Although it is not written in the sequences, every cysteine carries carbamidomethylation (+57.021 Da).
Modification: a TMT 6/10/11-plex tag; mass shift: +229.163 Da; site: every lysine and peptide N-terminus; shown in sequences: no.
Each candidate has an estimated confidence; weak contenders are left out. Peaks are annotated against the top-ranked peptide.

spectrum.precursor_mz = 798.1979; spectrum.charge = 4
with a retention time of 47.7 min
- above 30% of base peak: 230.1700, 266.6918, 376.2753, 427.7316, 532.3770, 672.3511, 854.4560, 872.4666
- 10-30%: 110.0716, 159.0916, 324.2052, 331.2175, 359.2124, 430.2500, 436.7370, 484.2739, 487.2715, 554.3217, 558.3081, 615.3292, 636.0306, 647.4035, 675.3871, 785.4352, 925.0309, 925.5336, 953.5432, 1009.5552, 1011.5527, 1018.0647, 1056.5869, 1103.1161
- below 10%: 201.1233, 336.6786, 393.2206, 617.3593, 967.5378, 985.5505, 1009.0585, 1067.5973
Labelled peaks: {"201.1233": "internal LS", "230.1700": "tag ion", "266.6918": "y2^2", "324.2052": "y3^2", "331.2175": "a1", "359.2124": "b1", "376.2753": "y1", "430.2500": "b2", "487.2715": "b3", "532.3770": "y2", "554.3217": "y7^2", "558.3081": "b4", "615.3292": "b5", "636.0306": "y13^3", "647.4035": "y3", "672.3511": "b6", "785.4352": "b7", "854.4560": "b8-H2O", "872.4666": "b8", "925.0309": "y12^2", "925.5336": "y12^2+i", "953.5432": "y13^2", "967.5378": "b9-H2O", "985.5505": "b9", "1009.0585": "y14-H2O^2", "1009.5552": "y14-NH3^2", "1018.0647": "y14^2", "1056.5869": "b10", "1067.5973": "y15^2", "1103.1161": "y16^2"}
Top candidate: EAGAGGLSIAVEGPSKAEIAFEDRK
Estimated probability: 99%
Other possibilities: none close
Elemental formula: C132[13C]12H236N33[15N]3O44; Precursor mass error: -0.8 ppm; Intensity explained: 82%; Cleavages seen: 17 of 24; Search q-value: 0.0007; Taxon: Mus musculus; Order taken from the database: P14-E18, I19-E22

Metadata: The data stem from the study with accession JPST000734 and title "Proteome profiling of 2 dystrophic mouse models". The sample material stems from Mus musculus. Sample details: strain: C57BL/6 background; material: tibialis anterior muscle; health: mixed: healthy and Duchenne muscular dystrophy models; multiplexed genotypes: wild type, mdx, mdx52 (3 mice each); fraction: IEF fraction 50. The peptides result from digestion with trypsin. Acquisition details: instrument Q Exactive, fragmentation HCD.